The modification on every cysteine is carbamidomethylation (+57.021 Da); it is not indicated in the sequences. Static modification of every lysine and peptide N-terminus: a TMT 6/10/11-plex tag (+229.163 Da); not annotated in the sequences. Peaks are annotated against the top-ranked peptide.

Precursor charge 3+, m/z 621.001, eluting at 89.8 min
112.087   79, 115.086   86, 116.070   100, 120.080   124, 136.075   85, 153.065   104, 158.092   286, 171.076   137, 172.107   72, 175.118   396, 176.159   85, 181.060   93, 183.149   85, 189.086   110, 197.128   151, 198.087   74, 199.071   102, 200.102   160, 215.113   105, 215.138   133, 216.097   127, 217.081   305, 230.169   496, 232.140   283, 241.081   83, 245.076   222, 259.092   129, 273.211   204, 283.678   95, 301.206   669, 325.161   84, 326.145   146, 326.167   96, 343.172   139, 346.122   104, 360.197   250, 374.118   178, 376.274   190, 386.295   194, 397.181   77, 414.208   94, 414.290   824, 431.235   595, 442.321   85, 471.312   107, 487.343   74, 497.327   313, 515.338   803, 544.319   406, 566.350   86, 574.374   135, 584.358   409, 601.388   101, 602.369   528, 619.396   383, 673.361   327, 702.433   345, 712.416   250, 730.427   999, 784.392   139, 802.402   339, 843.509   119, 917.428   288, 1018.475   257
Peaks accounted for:
| m/z | ion |
|---|---|
| 112.087 | imm(R-NH3) |
| 158.092 | y1-NH3 |
| 171.076 | internal TS-H2O |
| 172.107 | internal AQ-CO |
| 175.118 | y1 |
| 189.086 | internal TS |
| 197.128 | internal LT-H2O |
| 198.087 | internal SQ-H2O |
| 199.071 | internal TD-H2O |
| 200.102 | internal AQ |
| 215.113 | y2-NH3 |
| 215.138 | internal LT |
| 216.097 | internal SQ |
| 217.081 | internal TD |
| 230.169 | cleaved tag |
| 232.140 | y2 |
| 241.081 | internal EE-H2O |
| 245.076 | internal DE |
| 259.092 | internal EE |
| 273.211 | a1 |
| 301.206 | b1 |
| 343.172 | y3-NH3 |
| 346.122 | internal TDE |
| 360.197 | y3 |
| 374.118 | internal DEE |
| 386.295 | a2 |
| 414.208 | y4-NH3 |
| 414.290 | b2 |
| 431.235 | y4 |
| 487.343 | a3 |
| 497.327 | b3-H2O |
| 515.338 | b3 |
| 544.319 | y5 |
| 574.374 | a4 |
| 584.358 | b4-H2O |
| 602.369 | b4 |
| 673.361 | y6 |
| 702.433 | a5 |
| 712.416 | b5-H2O |
| 730.427 | b5 |
| 784.392 | y7-H2O |
| 802.402 | y7 |
| 843.509 | b6 |
| 917.428 | y8 |
| 1018.475 | y9 |
Match: ALTSQLTDEELAQGR (0.99)
Modifications: only the fixed ones
Elemental formula: C75[13C]4H134N21[15N]O29
Matched intensity: 85%
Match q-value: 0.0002
Source protein: NAD-dependent malic enzyme, mitochondrial (ME2, P23368)
Neutral mass: 1859.981 Da
Order not fixed by the main ion series: none

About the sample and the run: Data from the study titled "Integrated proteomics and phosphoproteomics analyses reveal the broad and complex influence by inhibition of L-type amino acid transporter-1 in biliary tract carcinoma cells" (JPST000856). This one is from Homo sapiens. Conditions of this sample: strain: KKU-100; material: biliary tract cancer cells; extract: whole proteome. Protease used: trypsin. Data acquired on Q Exactive.